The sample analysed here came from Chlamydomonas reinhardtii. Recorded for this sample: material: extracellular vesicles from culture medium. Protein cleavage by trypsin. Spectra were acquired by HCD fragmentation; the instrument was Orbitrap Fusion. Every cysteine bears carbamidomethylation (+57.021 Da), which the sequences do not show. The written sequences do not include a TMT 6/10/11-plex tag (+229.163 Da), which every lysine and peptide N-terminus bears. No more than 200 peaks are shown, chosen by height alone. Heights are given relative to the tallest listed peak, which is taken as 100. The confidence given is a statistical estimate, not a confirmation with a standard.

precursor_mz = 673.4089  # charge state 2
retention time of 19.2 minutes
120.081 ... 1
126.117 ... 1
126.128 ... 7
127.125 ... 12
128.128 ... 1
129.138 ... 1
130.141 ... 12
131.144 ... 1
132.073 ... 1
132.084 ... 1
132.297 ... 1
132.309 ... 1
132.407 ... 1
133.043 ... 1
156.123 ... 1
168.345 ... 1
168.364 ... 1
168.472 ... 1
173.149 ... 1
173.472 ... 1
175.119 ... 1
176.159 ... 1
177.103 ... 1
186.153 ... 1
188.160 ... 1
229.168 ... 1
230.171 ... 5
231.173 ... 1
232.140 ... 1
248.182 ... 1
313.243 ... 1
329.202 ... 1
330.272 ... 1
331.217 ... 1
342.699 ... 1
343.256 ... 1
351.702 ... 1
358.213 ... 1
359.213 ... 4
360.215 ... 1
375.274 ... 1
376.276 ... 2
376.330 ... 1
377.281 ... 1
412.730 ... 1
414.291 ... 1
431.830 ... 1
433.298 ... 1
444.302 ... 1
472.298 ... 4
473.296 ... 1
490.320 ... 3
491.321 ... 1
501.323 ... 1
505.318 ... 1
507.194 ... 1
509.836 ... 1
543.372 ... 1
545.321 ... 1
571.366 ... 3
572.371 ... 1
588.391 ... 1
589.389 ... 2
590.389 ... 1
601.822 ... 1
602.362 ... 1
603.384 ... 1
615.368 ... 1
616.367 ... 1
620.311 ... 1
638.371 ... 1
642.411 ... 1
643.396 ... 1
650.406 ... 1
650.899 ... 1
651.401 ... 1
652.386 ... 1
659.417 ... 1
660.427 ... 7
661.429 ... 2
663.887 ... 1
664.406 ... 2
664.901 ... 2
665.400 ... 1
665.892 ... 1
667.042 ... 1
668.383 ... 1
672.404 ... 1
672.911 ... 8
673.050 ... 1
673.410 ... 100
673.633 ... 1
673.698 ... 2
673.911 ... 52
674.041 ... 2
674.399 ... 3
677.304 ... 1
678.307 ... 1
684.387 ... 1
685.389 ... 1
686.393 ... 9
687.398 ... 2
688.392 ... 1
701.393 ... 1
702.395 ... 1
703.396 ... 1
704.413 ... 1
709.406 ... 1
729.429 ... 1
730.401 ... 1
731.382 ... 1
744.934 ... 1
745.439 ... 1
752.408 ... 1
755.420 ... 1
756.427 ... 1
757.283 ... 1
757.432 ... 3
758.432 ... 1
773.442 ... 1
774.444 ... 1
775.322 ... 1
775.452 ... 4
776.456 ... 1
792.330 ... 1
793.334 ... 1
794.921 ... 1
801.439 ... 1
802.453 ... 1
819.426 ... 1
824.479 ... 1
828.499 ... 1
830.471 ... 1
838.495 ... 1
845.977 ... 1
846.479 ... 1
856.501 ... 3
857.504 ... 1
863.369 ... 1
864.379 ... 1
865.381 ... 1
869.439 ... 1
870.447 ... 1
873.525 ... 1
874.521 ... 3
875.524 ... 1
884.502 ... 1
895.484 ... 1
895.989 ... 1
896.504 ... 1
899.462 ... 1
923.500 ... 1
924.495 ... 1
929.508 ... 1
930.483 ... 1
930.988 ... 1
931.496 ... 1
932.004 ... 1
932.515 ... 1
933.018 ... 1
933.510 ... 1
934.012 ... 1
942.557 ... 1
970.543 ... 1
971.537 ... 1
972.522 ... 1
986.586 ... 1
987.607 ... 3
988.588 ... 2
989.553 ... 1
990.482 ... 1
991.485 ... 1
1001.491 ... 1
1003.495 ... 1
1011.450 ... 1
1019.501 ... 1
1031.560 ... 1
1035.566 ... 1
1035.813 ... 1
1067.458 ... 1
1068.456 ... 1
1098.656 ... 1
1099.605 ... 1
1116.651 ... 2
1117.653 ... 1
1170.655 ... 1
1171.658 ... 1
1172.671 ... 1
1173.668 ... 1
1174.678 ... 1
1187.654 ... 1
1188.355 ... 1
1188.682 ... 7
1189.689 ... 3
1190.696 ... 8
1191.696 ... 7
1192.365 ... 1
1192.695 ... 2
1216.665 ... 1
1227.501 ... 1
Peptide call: ELVDAVNK (prob. 99%)
Monoisotopic mass: 1344.8019 Da | Precursor mass error: +1.0 ppm | Matched intensity: 73% | Cleavages seen: 7 of 7 | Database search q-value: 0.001 | Source protein: Glycosyltransferase (CHLRE_09g416650v5, A0A2K3DG15) | Location: 50-57 | Species: Chlamydomonas reinhardtii | Observed mass: 1344.803 Da
Peak annotations: 126.117 reporter | 126.128 reporter | 127.125 reporter | 128.128 reporter | 129.138 reporter | 130.141 reporter | 131.144 reporter | 230.171 whole tag | 231.173 whole tag M+1 | 331.217 a1 | 359.213 b1 | 360.215 b1 M+1 | 376.276 y1 | 377.281 y1 M+1 | 444.302 a2 | 472.298 b2 | 490.320 y2 | 491.321 y2 M+1 | 543.372 a3 | 571.366 b3 | 572.371 b3 M+1 | 589.389 y3 | 590.389 y3 M+1 | 642.411 y4-18 | 643.396 y4-17 | 660.427 y4 | 661.429 y4 M+1 | 664.406 precursor-18^2 | 668.383 b4-18 | 673.410 precursor^2 | 673.911 precursor^2 M+1 | 686.393 b4 | 687.398 b4 M+1 | 757.432 b5 | 758.432 b5 M+1 | 775.452 y5 | 776.456 y5 M+1 | 828.499 a6 | 838.495 b6-18 | 856.501 b6 | 857.504 b6 M+1 | 874.521 y6 | 875.524 y6 M+1 | 970.543 b7 | 987.607 y7